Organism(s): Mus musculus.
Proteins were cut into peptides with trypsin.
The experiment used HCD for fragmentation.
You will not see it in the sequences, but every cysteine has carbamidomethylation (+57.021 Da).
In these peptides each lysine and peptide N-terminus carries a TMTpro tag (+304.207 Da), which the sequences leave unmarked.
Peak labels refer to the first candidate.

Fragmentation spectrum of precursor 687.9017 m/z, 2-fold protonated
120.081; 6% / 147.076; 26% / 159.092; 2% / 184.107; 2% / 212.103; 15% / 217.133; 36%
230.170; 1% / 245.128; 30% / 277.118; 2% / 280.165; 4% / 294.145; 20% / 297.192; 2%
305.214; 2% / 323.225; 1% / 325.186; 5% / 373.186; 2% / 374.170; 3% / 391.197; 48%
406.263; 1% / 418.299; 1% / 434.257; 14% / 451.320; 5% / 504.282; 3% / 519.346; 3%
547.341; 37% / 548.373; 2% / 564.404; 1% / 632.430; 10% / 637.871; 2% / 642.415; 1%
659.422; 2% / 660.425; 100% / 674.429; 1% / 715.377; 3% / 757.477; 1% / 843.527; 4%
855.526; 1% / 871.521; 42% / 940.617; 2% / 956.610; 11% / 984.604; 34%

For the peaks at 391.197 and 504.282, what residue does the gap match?
Observed 113.085, residue mass 113.084, matched to leucine or isoleucine (L/I).

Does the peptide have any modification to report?
No reportable modification.

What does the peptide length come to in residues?
Number of residues: 9.

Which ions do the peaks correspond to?
Imm-F at 120.08, y(1) at 147.08, internal-PN-CO at 184.11, internal-PN at 212.10, internal-PF-CO at 217.13, internal-PF at 245.13, y(2)-NH3 at 277.12, y(2) at 294.15, tag ion at 305.21, internal-IPN at 325.19, y(3)-H2O at 373.19, y(3)-NH3 at 374.17, y(3) at 391.20, a(1) at 406.26, b(1) at 434.26, y(4) at 504.28, a(2) at 519.35, b(2) at 547.34, a(3) at 632.43, b(3)-H2O at 642.42, b(3) at 660.43, y(6) at 715.38, b(4) at 757.48, a(5) at 843.53, b(5) at 871.52, a(6) at 956.61, b(6) at 984.60

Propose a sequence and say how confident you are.
ELIPNIPFQ 0.99

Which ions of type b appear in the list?
b1, b2, b3, b4, b5 and b6.